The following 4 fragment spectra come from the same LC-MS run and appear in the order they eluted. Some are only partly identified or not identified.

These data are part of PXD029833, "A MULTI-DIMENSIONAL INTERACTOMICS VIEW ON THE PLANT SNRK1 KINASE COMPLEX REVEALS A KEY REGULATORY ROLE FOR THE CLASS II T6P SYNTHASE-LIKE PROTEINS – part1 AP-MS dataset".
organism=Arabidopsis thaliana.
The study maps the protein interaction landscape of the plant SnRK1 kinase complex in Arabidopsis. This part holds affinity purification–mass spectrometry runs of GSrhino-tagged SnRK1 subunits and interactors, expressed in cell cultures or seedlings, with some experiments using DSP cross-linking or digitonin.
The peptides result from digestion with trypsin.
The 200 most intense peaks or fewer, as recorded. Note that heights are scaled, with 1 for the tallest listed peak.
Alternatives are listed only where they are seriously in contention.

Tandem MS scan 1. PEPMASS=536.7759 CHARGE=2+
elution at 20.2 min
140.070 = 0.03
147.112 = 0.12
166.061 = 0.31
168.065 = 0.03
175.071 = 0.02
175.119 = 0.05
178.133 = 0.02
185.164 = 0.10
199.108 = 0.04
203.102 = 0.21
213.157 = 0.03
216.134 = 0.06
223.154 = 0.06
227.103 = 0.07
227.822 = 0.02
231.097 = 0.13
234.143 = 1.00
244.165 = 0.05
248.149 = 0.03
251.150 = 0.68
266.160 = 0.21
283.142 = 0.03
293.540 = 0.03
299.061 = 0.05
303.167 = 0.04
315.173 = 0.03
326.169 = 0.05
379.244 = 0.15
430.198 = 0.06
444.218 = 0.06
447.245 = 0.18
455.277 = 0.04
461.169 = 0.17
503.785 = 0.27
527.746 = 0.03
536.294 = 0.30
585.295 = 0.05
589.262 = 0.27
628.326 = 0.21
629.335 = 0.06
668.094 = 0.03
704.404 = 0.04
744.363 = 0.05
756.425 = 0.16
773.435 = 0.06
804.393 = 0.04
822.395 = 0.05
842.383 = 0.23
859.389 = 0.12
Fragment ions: no ion series assigned
Likeliest peptide: unidentified
Observed mass: 1071.537 Da

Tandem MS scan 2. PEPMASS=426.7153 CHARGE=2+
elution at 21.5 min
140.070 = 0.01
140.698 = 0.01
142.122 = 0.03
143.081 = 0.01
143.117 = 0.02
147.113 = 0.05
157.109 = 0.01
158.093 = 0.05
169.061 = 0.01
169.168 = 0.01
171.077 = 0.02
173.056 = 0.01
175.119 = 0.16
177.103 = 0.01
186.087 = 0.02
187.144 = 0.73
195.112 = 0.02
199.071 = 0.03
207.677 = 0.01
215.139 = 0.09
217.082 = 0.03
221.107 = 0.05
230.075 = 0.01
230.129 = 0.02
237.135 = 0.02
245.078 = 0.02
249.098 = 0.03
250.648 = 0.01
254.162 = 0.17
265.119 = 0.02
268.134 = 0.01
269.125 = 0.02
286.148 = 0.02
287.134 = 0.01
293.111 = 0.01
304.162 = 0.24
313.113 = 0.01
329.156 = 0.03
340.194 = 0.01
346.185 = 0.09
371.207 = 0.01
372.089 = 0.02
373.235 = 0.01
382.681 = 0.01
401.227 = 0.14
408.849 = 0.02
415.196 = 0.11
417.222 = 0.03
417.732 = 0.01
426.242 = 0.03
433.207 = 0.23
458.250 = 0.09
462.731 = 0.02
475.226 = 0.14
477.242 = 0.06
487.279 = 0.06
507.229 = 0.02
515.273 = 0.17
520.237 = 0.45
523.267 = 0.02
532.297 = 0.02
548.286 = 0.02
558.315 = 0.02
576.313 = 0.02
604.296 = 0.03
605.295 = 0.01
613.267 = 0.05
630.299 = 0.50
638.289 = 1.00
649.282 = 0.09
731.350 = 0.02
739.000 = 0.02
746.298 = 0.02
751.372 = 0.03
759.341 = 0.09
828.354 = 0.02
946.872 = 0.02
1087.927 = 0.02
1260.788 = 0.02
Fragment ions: 175.119: y1 +R, 346.185: y3 +NG, 475.226: y4 +E, 638.289: y5 +Y, 751.372: y6 +I, 215.139: b2 +TI, 157.109: y1-H2O, 158.093: y1-NH3, 329.156: y3-NH3, 187.144: a2, 265.119: int YE-CO, 293.111: int YE, 520.237: int IYEN
Likeliest peptide: TIYENGR
Est. probability: 80%
Alternatives: -
Observed mass: 851.416 Da

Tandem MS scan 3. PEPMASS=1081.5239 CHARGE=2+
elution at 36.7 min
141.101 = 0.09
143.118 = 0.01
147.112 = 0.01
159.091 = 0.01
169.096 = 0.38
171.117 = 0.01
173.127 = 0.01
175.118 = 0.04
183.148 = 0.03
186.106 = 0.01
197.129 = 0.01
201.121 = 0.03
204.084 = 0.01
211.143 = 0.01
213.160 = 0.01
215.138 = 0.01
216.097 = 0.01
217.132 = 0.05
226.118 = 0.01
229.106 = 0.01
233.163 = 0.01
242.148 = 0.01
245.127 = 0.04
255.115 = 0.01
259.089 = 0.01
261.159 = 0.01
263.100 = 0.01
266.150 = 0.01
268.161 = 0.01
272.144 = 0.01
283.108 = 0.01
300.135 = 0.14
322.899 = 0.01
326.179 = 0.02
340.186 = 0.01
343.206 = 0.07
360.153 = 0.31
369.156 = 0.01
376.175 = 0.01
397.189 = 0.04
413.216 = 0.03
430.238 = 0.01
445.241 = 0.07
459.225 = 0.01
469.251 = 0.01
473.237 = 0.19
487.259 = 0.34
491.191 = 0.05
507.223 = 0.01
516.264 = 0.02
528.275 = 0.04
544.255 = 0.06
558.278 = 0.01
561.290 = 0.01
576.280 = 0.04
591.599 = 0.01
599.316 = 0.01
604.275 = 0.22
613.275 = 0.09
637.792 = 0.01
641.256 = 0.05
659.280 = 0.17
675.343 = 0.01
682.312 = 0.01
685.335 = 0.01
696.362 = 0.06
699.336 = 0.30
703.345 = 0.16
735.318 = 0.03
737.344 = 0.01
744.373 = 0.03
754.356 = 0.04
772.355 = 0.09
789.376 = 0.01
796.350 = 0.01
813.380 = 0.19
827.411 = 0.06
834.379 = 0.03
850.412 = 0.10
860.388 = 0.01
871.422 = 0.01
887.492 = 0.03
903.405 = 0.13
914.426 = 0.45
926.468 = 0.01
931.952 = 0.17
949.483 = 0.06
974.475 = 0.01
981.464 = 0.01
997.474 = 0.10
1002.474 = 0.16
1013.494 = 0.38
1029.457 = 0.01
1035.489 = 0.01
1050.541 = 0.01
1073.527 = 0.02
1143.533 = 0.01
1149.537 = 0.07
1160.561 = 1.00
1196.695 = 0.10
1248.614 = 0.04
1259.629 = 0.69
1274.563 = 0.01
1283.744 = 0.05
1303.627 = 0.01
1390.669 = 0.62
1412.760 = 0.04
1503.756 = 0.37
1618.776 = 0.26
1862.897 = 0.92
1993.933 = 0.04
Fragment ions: no ion series assigned
Likeliest peptide: no reliable match
Observed mass: 2161.033 Da

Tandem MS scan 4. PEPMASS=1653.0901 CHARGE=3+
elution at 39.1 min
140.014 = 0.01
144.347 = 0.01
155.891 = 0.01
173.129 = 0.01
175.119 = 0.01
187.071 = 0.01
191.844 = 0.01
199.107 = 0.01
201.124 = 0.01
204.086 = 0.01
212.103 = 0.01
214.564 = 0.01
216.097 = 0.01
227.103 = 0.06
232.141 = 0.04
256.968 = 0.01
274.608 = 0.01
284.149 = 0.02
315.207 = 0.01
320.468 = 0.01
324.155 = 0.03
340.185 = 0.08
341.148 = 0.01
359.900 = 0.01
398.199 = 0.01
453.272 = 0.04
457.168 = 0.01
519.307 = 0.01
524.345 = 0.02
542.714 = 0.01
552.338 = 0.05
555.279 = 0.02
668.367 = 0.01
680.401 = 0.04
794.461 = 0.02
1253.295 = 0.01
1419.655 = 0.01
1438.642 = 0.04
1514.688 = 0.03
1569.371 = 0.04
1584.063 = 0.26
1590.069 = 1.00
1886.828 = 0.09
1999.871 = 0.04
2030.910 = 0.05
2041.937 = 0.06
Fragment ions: no ion series assigned
Likeliest peptide: no confident match
Observed mass: 4956.248 Da